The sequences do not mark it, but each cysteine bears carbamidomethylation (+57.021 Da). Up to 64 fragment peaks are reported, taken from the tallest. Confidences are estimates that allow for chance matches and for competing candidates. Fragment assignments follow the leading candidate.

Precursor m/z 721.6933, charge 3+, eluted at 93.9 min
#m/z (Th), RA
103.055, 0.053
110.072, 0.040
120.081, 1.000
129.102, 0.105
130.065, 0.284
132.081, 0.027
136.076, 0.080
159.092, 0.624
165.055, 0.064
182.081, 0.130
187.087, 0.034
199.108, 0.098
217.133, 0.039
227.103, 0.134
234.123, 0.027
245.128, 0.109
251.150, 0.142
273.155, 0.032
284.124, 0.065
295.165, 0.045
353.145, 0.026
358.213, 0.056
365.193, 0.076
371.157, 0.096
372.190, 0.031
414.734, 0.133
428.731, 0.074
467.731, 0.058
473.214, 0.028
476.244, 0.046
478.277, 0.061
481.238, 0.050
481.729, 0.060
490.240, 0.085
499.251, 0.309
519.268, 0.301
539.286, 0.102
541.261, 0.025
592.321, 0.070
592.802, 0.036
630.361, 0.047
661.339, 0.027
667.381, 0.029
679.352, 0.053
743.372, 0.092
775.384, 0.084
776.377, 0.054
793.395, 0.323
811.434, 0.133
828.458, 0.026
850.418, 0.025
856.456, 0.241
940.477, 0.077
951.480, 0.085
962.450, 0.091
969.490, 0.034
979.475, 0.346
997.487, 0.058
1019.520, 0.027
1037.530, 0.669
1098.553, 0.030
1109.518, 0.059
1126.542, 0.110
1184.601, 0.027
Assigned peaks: imm(H) = 110.07, imm(F) = 120.08, imm(Y) = 136.08, imm(W) = 159.09, y1 = 182.08, internal PE-CO = 199.11, internal FP-CO = 217.13, internal PE = 227.10, internal FP = 245.13, b2 = 251.15, internal GSK = 273.16, internal PEG = 284.12, y2 = 295.17, internal PFI = 358.21, b3 = 365.19, internal PEGS = 371.16, b4 = 478.28, b8-H2O²⁺ = 481.24, b8-NH3²⁺ = 481.73, b8²⁺ = 490.24, internal PEGSK = 499.25, y9²⁺ = 519.27, y4 = 539.29, b5 = 592.32, y10²⁺ = 592.80, b6-H2O = 661.34, y5 = 667.38, b6 = 679.35, b7-H2O = 775.38, b7 = 793.40, y7 = 811.43, y8 = 940.48, a8 = 951.48, b8-NH3 = 962.45, b8 = 979.48, y9-H2O = 1019.52, y9 = 1037.53, a9 = 1098.55, b9-NH3 = 1109.52, b9 = 1126.54, y10 = 1184.60
Sequences that fit:
1. LHNLNSNWFPEGSKPFIY [confident, 99%]
Chemical formula: C103H143N25O27; Calculated mass: 2162.0585 Da; Precursor mass error: -0.2 ppm; Share of listed intensity explained: 79%; Backbone bonds with an ion: 14 of 17

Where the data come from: The sample was prepared from Homo sapiens. Sample conditions: material: saliva; clinical group: healthy; fraction: 5. Acquired with HCD fragmentation.